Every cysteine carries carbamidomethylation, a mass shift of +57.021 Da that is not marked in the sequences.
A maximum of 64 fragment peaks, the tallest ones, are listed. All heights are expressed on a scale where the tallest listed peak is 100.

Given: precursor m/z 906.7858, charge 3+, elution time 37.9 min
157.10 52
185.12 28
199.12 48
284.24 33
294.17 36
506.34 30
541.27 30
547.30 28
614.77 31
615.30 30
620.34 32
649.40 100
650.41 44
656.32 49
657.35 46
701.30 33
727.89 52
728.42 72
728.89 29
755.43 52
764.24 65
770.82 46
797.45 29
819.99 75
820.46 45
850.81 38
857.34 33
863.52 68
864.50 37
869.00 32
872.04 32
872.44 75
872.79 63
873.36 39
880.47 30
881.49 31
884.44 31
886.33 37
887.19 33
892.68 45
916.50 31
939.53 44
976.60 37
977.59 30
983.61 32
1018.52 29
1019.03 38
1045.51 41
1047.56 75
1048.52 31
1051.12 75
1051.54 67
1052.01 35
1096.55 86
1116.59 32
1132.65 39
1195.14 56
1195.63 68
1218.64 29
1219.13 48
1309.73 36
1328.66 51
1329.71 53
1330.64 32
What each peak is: 863.52: y7; 615.30: y10^2 +DHN; 1328.66: y11 +V; 284.24: b3 +GIL; 976.60: b9; 864.50: y7 13C; 1329.71: y11 13C
Proposed peptides:
#1 GILGDYPM(+15.99)LYNHVDHNIQFQTVK [good, 90%]
PTMs: oxidation on M8 | Chemical formula: C123H184N32O36S | Calculated monoisotopic mass: 2717.3272 Da | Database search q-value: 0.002 | Residues the ladder does not order: G1-L3, G4-L9, Y10-H12, D14-N16, I17-K23

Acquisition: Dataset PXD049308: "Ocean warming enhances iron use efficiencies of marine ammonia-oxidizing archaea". Sample from Nitrosopumilus maritimus SCM1. Recorded for this sample: strain: SCM1; material: whole cells; medium: trace metal clean medium with 1 mM ammonia. Digestion enzyme: trypsin. Source instrument: Orbitrap Fusion. Fragment masses are of low resolution, good to about 0.5 m/z.